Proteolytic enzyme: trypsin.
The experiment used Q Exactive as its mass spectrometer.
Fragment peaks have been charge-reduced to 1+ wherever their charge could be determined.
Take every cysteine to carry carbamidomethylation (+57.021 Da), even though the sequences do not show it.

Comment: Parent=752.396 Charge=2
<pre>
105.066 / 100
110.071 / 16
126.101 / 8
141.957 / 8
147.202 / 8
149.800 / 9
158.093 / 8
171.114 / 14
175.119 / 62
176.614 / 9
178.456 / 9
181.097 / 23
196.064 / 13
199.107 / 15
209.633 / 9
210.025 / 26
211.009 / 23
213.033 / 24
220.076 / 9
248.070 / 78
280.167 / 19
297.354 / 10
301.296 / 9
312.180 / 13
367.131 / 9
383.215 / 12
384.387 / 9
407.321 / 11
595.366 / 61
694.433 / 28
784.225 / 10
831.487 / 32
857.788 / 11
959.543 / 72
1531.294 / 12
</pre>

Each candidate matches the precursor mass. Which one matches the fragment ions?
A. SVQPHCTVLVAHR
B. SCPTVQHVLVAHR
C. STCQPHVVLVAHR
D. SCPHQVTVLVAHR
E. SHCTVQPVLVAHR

B = SCPTVQHVLVAHR. b and y ions matched to peaks: 5 for A, 8 for B, 5 for C, 6 for D and 5 for E.

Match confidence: near certain
Assigned peaks:
m/z 110.071: Imm-H
m/z 158.093: y1-17
m/z 171.114: internal-VA
m/z 175.119: y1
m/z 181.097: internal-PT-18
m/z 199.107: internal-PT
m/z 220.076: a2
m/z 248.070: b2
m/z 312.180: y2
m/z 383.215: y3
m/z 595.366: y5
m/z 694.433: y6
m/z 831.487: y7
m/z 959.543: y8